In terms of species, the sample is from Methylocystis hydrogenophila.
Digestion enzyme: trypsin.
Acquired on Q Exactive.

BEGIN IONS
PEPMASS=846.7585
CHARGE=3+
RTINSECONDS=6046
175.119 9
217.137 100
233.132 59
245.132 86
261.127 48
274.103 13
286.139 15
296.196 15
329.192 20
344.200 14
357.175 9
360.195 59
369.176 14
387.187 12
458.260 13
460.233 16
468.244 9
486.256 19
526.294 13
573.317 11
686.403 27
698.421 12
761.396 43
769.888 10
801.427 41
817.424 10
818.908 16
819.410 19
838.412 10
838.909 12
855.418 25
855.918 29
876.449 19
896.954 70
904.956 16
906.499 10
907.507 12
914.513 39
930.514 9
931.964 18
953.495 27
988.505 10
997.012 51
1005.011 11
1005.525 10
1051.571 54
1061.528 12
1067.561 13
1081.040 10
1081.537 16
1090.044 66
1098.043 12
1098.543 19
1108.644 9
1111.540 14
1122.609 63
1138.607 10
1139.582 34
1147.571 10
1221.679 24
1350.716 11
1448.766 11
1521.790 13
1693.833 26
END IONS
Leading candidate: M[Oxidation]LVGESLVGDGNEVAHIDLIMGPR
Match probability: 99%
Other contenders: nothing close
Modifications: oxidation on M1
Formula: C108H180N30O36S2
Theoretical neutral mass: 2537.2618 Da
Precursor error: -3.2 ppm
Intensity explained: 76%
Backbone bonds with an ion: 20 of 23
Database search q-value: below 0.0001
Protein match: 5,6,7,8-tetrahydromethanopterin hydro-lyase (fae, A0A3G8M6D2)
Protein positions: 7-30
Measured neutral mass: 2537.254 Da
Residues whose order the peaks leave open: M1-L2, G11-N12, G22-P23
Interpreted peaks: 175.12 is y(1), 329.19 is y(3), 460.23 is y(4), 573.32 is y(5), 686.40 is y(6), 801.43 is y(7), 914.51 is y(8), 1051.57 is y(9), 526.29 is y(9)^2, 1122.61 is y(10), 1221.68 is y(11), 1350.72 is y(12), 1521.79 is y(14), 761.40 is y(14)^2, 818.91 is y(15)^2, 1693.83 is y(16), 896.95 is y(17)^2, 953.50 is y(18)^2, 997.01 is y(19)^2, 1061.53 is y(20)^2, 1090.04 is y(21)^2, 1139.58 is y(22)^2, 261.13 is b(2), 360.20 is b(3), 838.41 is y(16)-H2O^2, 838.91 is y(16)-NH3^2, 988.51 is y(19)-NH3^2, 1081.04 is y(21)-H2O^2, 1081.54 is y(21)-NH3^2, 296.20 is b(3)-CH4SO, 233.13 is a(2), 217.14 is internal IM-CO, 245.13 is internal IM, 274.10 is internal GES, 286.14 is internal VGE, 387.19 is internal GESL, 819.41 is y(15)^2 iso1